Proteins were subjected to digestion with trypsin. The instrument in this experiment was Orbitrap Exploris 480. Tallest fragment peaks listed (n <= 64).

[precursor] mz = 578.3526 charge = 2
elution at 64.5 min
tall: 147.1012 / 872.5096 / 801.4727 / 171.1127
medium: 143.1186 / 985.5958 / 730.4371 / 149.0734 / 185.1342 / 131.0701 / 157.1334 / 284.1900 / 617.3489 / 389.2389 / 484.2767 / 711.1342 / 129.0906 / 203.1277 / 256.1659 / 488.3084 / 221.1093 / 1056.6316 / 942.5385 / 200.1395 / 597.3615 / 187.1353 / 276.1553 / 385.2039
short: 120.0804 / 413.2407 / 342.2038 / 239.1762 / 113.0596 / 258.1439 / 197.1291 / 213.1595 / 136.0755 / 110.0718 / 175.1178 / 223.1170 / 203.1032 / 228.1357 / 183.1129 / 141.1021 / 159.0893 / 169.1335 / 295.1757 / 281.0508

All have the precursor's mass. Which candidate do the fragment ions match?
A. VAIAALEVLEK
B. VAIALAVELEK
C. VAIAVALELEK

A, that is, VAIAALEVLEK. Matched fragment ions of the b and y series: 10 for A, 8 for B and 7 for C.

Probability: 0.99
Assignments:
143.1186,a2
171.1127,b2
213.1595,int VL
256.1659,int AIA
258.1439,y2-H2O
276.1553,y2
342.2038,int LEV
389.2389,y3
413.2407,int ALEV
488.3084,y4
617.3489,y5
730.4371,y6
801.4727,y7
872.5096,y8
985.5958,y9
1056.6316,y10